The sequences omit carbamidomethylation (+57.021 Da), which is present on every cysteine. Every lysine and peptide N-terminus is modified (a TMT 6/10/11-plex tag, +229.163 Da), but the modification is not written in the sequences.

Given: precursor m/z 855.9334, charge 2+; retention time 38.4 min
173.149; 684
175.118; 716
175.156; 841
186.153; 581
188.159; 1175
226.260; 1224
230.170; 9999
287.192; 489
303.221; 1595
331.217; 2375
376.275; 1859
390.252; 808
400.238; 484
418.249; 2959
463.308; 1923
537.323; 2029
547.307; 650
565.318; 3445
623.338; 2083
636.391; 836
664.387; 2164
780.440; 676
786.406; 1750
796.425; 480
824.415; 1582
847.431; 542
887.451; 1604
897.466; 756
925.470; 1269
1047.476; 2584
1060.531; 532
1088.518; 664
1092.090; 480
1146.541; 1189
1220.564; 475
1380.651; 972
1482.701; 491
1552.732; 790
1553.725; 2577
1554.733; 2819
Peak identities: 230.170 cleaved tag; 303.221 a_1; 331.217 b_1; 376.275 y_1; 390.252 a_2; 400.238 b_2-H2O; 418.249 b_2; 463.308 y_2; 537.323 a_3; 547.307 b_3-H2O; 565.318 b_3; 623.338 y_3; 636.391 a_4; 664.387 b_4; 786.406 y_4; 796.425 a_5; 824.415 b_5; 887.451 y_5; 897.466 a_6; 925.470 b_6; 1047.476 y_6; 1060.531 a_7; 1088.518 b_7; 1146.541 y_7; 1380.651 y_9
Candidate: TSFVCTYCSK
Probability: 99%
Chemical formula: C69[13C]8H121N15[15N]2O22S2; Mass error: -0.0 ppm; Intensity explained: 76%; Bonds covered: 9 of 9; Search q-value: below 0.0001; Source protein: Vascular endothelial zinc finger 1 (VEZF1, Q14119); Organism: Homo sapiens; Observed mass: 1709.852 Da; Residues whose order the peaks leave open: none

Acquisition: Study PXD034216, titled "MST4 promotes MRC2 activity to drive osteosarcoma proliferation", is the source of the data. The sample is from Homo sapiens. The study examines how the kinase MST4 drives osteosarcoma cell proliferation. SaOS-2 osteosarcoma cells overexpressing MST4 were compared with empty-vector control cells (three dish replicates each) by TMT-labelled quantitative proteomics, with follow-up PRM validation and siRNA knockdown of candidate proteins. Conditions of this sample: strain: SaOS-2; material: osteosarcoma cells; tmt mix: MST4 overexpression and empty vector control, three replicates each. Proteins were cut into peptides with trypsin. Fragmentation by HCD; spectra measured on Orbitrap Fusion.